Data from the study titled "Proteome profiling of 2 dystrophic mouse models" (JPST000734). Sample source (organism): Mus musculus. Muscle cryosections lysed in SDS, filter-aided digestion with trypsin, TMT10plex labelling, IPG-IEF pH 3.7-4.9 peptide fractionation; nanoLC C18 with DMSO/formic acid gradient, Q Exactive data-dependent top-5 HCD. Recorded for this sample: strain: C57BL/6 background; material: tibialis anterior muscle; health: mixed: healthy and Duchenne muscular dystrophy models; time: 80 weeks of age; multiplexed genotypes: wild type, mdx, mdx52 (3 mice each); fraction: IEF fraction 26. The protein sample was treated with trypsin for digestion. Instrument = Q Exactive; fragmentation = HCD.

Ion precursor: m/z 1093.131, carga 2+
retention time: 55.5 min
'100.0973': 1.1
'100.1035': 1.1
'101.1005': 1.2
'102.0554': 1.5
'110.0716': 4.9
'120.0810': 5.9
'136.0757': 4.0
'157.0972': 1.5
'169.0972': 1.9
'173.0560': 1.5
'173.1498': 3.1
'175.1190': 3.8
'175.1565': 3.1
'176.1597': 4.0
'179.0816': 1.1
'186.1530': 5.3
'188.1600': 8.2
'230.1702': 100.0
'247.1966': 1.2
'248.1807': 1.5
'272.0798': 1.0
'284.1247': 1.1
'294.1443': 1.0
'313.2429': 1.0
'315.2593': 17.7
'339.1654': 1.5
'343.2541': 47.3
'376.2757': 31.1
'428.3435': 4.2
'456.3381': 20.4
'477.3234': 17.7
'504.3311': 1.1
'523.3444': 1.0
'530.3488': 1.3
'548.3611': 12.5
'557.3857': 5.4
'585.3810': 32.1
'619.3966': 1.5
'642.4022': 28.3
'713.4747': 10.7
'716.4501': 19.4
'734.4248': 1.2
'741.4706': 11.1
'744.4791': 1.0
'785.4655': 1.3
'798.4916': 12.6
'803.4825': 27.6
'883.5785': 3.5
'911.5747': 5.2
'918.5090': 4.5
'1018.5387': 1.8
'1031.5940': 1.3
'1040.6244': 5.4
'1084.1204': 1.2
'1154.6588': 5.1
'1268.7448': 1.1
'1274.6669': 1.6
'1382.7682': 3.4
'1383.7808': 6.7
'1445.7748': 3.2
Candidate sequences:
1) (+229.16)-LLEGVGLENLDSPAATK(+229.16) - 99%
Chemical formula: C91[13C]8H167N21[15N]2O31
Matched intensity: 86%
Backbone bonds with an ion: 16 of 16
Species: Mus musculus
Observed mass: 2184.247 Da
What each peak is:
'100.0973': 1.1 = ?
'100.1035': 1.1 = ?
'101.1005': 1.2 = ?
'102.0554': 1.5 = imm(E)
'110.0716': 4.9 = ?
'120.0810': 5.9 = ?
'136.0757': 4.0 = ?
'157.0972': 1.5 = internal GV
'169.0972': 1.9 = internal PA
'173.0560': 1.5 = ?
'173.1498': 3.1 = ?
'175.1190': 3.8 = ?
'175.1565': 3.1 = ?
'176.1597': 4.0 = ?
'179.0816': 1.1 = ?
'186.1530': 5.3 = ?
'188.1600': 8.2 = ?
'230.1702': 100.0 = intact tag
'247.1966': 1.2 = ?
'248.1807': 1.5 = ?
'272.0798': 1.0 = ?
'284.1247': 1.1 = ?
'294.1443': 1.0 = ?
'313.2429': 1.0 = ?
'315.2593': 17.7 = a1
'339.1654': 1.5 = ?
'343.2541': 47.3 = b1
'376.2757': 31.1 = y1
'428.3435': 4.2 = a2
'456.3381': 20.4 = b2
'477.3234': 17.7 = y2
'504.3311': 1.1 = ?
'523.3444': 1.0 = ?
'530.3488': 1.3 = y3-H2O
'548.3611': 12.5 = y3
'557.3857': 5.4 = a3
'585.3810': 32.1 = b3
'619.3966': 1.5 = y4
'642.4022': 28.3 = b4
'713.4747': 10.7 = a5
'716.4501': 19.4 = y5
'734.4248': 1.2 = ?
'741.4706': 11.1 = b5
'744.4791': 1.0 = ?
'785.4655': 1.3 = y6-H2O
'798.4916': 12.6 = b6
'803.4825': 27.6 = y6
'883.5785': 3.5 = a7
'911.5747': 5.2 = b7
'918.5090': 4.5 = y7
'1018.5387': 1.8 = ?
'1031.5940': 1.3 = y8
'1040.6244': 5.4 = b8
'1084.1204': 1.2 = parent-H2O^2+
'1154.6588': 5.1 = b9
'1268.7448': 1.1 = ?
'1274.6669': 1.6 = y10
'1382.7682': 3.4 = b11
'1383.7808': 6.7 = ?
'1445.7748': 3.2 = ?